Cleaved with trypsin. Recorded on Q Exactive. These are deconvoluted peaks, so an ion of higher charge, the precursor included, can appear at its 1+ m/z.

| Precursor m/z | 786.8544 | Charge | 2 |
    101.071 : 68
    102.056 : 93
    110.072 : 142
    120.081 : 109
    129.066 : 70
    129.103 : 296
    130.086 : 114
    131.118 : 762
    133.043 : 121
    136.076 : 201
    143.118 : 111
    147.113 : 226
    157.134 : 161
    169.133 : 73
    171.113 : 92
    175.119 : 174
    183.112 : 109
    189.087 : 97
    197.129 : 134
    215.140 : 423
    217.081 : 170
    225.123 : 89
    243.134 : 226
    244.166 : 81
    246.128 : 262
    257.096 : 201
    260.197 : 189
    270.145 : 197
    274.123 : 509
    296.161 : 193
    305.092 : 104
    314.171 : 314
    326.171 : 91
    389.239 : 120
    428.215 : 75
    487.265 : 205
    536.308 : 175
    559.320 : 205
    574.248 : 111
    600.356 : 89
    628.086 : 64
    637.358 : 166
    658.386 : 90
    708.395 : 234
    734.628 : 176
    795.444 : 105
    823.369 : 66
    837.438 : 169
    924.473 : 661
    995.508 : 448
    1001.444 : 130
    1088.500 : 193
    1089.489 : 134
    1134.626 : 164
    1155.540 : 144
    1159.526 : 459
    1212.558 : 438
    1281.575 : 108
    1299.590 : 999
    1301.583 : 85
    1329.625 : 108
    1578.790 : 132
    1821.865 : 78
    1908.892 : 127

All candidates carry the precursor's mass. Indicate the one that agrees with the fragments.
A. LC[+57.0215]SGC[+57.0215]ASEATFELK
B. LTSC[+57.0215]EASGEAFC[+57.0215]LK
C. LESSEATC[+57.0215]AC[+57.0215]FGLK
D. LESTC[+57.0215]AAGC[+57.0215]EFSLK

A, sequence LC[+57.0215]SGC[+57.0215]ASEATFELK.

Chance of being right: 0.99
Fragment ions:
147.113 → y1
260.197 → y2
389.239 → y3
536.308 → y4
637.358 → y5
708.395 → y6
837.438 → y7
924.473 → y8
995.508 → y9
1155.540 → y10
1212.558 → y11
1299.590 → y12
274.123 → b2
129.103 → y1-H2O
130.086 → y1-NH3
1281.575 → y12-H2O
246.128 → a2
189.087 → SE-CO internal
215.140 → EL-CO internal
217.081 → SE internal
225.123 → EL-H2O internal
243.134 → EL internal
305.092 → C[+57.0215]SG internal
102.056 → imm(E)
120.081 → imm(F)
133.043 → imm(C(cam))